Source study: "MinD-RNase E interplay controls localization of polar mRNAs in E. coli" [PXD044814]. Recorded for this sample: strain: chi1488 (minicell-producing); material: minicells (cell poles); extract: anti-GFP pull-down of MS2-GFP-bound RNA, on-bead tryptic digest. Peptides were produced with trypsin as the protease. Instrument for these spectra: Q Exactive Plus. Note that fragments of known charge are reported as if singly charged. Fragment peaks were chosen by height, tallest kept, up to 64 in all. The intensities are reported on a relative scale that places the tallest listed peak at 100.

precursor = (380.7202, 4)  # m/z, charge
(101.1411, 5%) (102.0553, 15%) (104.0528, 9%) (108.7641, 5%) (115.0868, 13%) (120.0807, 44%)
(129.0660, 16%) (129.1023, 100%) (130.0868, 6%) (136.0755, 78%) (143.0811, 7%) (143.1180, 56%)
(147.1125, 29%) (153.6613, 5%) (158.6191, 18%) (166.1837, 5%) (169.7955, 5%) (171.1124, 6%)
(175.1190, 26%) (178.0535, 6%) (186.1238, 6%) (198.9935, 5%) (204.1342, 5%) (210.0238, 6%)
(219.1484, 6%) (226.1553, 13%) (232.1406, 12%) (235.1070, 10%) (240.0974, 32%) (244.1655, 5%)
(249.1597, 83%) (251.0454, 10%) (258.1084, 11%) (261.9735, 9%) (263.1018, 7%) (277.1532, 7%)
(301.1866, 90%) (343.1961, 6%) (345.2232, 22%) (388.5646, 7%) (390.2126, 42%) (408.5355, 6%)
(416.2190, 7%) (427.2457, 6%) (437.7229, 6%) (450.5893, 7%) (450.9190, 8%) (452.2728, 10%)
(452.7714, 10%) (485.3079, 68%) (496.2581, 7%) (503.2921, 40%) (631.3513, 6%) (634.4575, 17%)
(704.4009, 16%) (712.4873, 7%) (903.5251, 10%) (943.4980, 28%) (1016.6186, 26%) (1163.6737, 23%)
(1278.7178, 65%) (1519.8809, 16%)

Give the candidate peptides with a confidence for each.
VAADFLAKNTSVKR
Confidence: secure
Next best: none close

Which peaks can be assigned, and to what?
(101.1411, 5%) [none] (102.0553, 15%) [none] (104.0528, 9%) [none] (108.7641, 5%) [none] (115.0868, 13%) [none] (120.0807, 44%) [Imm-F]
(129.0660, 16%) [none] (129.1023, 100%) [none] (130.0868, 6%) [none] (136.0755, 78%) [none] (143.0811, 7%) [none] (143.1180, 56%) [a2]
(147.1125, 29%) [none] (153.6613, 5%) [none] (158.6191, 18%) [none] (166.1837, 5%) [none] (169.7955, 5%) [none] (171.1124, 6%) [b2]
(175.1190, 26%) [y1] (178.0535, 6%) [none] (186.1238, 6%) [none] (198.9935, 5%) [none] (204.1342, 5%) [none] (210.0238, 6%) [none]
(219.1484, 6%) [none] (226.1553, 13%) [none] (232.1406, 12%) [none] (235.1070, 10%) [none] (240.0974, 32%) [none] (244.1655, 5%) [none]
(249.1597, 83%) [none] (251.0454, 10%) [none] (258.1084, 11%) [int AAD] (261.9735, 9%) [none] (263.1018, 7%) [none] (277.1532, 7%) [none]
(301.1866, 90%) [none] (343.1961, 6%) [none] (345.2232, 22%) [none] (388.5646, 7%) [y10+++] (390.2126, 42%) [none] (408.5355, 6%) [none]
(416.2190, 7%) [none] (427.2457, 6%) [none] (437.7229, 6%) [none] (450.5893, 7%) [y12+++] (450.9190, 8%) [none] (452.2728, 10%) [y8++]
(452.7714, 10%) [y8++ isotope] (485.3079, 68%) [none] (496.2581, 7%) [none] (503.2921, 40%) [none] (631.3513, 6%) [y11-NH3++] (634.4575, 17%) [none]
(704.4009, 16%) [y6] (712.4873, 7%) [none] (903.5251, 10%) [y8] (943.4980, 28%) [none] (1016.6186, 26%) [y9] (1163.6737, 23%) [y10]
(1278.7178, 65%) [y11] (1519.8809, 16%) [none]

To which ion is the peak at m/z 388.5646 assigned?
m/z 388.5646 = y10+++; the last 10 residues (FLAKNTSVKR), charge 3+.

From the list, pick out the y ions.
y1, y6, y8, y9, y10, y11 and y12.